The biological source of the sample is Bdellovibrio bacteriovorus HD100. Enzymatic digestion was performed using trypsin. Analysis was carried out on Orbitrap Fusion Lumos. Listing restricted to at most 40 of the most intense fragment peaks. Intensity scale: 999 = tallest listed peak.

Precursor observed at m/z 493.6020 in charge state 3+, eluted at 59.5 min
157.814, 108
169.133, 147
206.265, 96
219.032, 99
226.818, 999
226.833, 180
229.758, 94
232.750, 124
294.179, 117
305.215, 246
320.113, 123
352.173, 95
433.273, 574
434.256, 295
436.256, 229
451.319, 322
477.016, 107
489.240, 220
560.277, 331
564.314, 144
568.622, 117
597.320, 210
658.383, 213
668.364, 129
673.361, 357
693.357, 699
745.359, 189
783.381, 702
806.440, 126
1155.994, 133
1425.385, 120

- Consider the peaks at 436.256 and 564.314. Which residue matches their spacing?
  Gap: 128.058 | Match: glutamine (Q) | Residue mass: 128.059

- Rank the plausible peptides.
  [+304.2071]-MQEIIAAQDR (0.99)

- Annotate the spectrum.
  - intact tag, 305.215
- b1+, 436.256
- y4+, 489.240
- y5+, 560.277
- b2+, 564.314
- y6+, 673.361
- b3+, 693.357
- b4+, 806.440

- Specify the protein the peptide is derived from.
  tRNA pseudouridine synthase A (truA, Q6MQH6), residues 223 to 232.

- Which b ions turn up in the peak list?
  b1, b2, b3 and b4.

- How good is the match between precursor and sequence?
  By calculation the m/z is 493.6034, which means an error of -2.8 ppm.

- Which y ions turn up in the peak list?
  y4, y5 and y6.